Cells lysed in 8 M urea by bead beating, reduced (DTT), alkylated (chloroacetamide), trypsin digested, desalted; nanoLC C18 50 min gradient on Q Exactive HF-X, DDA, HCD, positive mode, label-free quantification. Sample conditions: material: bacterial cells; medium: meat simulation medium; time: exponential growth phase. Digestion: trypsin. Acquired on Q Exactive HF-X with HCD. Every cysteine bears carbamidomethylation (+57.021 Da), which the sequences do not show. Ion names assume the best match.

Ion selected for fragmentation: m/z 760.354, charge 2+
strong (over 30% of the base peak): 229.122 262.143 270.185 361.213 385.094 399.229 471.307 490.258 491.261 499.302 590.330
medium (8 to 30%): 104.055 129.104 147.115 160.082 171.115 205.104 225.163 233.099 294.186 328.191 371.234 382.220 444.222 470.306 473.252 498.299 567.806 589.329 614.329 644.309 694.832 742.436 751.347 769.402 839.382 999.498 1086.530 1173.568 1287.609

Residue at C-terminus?
It is lysine (K).

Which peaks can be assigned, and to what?
147.12 (y1+), 294.19 (y2+), 769.40 (y6+), 999.50 (y8+), 1086.53 (y9+), 1173.57 (y10+), 1287.61 (y11+), 644.31 (y11++), 694.83 (y12++), 233.10 (b2+), 129.10 (y1-H2O+), 205.10 (a2+), 751.35 (parent-H2O++), 104.06 (M immonium)

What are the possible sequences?
1. MTNSSTEMTDKFK (99%)

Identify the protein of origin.
Signal recognition particle receptor FtsY (ftsY, A0A1D2KXM9, Brochothrix thermosphacta), residues 11 to 23.